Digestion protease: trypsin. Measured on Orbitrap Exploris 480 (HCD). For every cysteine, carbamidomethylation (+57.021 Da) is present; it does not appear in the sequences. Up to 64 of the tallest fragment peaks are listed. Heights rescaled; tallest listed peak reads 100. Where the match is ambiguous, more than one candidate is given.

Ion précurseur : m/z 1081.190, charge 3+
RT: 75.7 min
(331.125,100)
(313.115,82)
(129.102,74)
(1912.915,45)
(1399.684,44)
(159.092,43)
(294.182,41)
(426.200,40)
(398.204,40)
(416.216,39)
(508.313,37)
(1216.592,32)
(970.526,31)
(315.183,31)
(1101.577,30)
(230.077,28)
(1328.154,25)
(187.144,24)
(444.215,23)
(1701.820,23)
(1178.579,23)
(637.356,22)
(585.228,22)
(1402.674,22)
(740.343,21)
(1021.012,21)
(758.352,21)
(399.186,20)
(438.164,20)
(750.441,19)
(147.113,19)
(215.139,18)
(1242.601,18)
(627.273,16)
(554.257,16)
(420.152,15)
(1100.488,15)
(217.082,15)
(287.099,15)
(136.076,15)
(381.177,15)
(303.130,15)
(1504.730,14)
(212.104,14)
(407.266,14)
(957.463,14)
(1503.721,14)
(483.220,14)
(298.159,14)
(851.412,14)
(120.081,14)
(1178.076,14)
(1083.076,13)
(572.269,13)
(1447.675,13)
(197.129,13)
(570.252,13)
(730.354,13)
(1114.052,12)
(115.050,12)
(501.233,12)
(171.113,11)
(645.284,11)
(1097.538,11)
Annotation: 147.11 = y(1) +K | 294.18 = y(2) +F | 407.27 = y(3) +L | 508.31 = y(4) +T | 637.36 = y(5) +E | 750.44 = y(6) +L | 970.53 = y(8) +GY | 1216.59 = y(10) +DM | 1402.67 = y(11) +W | 1503.72 = y(12) +T | 1701.82 = y(14) +PT | 851.41 = y(14)^2 | 1912.92 = y(16) +PN | 1021.01 = y(17)^2 +K | 1114.05 = y(18)^2 +W | 1178.08 = y(20)^2 +GA | 1242.60 = y(21)^2 +E | 1399.68 = y(25)^2 | 115.05 = b(2) +GG | 230.08 = b(3) +D | 331.13 = b(4) +T | 501.23 = b(6) +IG | 645.28 = b(8) +SG | 129.10 = y(1)-H2O | 313.12 = b(4)-H2O | 426.20 = b(5)-H2O | 483.22 = b(6)-H2O | 570.25 = b(7)-H2O | 627.27 = b(8)-H2O | 303.13 = a(4) | 171.11 = internal IG | 187.14 = internal TI-CO | 197.13 = internal TI-H2O | 212.10 = internal PN | 215.14 = internal TI | 217.08 = internal DT | 315.18 = internal WK | 120.08 = imm F | 136.08 = imm Y | 159.09 = imm W | 1178.58 = y(20)^2 13C | 1504.73 = y(12) 13C
Best hit: GGDTIGSGIEGAWKPNPTTWDMGYLETLFK
Confidence: 0.99
Modified residues: none
Molecular formula: C147H217N35O46S
Explained intensity: 72%
Backbone bonds with an ion: 22 of 29
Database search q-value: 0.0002
Measured neutral mass: 3240.548 Da
Stretches of unproven order: S7-G8, G11-A12, P15-N16, P17-T18, D21-M22, G23-Y24